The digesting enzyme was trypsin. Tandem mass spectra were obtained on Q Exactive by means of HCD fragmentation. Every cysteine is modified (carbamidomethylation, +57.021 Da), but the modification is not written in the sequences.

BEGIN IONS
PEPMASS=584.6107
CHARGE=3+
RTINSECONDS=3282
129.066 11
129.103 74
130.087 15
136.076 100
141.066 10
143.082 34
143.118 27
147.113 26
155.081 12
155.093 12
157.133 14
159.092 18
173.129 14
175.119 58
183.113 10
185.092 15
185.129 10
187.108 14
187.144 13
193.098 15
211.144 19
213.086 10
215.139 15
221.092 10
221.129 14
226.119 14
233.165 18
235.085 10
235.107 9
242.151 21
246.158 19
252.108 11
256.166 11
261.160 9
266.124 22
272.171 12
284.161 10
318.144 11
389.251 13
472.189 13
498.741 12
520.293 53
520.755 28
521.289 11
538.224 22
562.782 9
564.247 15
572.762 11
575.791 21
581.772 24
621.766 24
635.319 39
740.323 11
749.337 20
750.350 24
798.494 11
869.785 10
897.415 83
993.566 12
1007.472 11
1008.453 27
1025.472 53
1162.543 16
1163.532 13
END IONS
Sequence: AALGYNHQFDDMTLR, probability 50%; alternatively AALGYNHQFDDLTMR, probability 50%
Neutral mass: 1750.810 Da
Fragment matches (first sequence): 136.076 [immonium Y], 143.082 [b2], 157.133 [int AL-CO], 175.119 [y1], 185.129 [int AL], 187.144 [int TL-CO], 193.098 [int GY-CO], 215.139 [int TL], 221.092 [int GY], 242.151 [int ALG], 252.108 [int NH], 256.166 [b3], 266.124 [int HQ], 389.251 [y3], 520.293 [y4], 572.762 [y9-H2O²⁺], 581.772 [y9²⁺], 635.319 [y5], 740.323 [y12-NH3²⁺], 750.350 [y6], 897.415 [y7], 1007.472 [y8-H2O], 1008.453 [y8-NH3], 1025.472 [y8], 1162.543 [y9]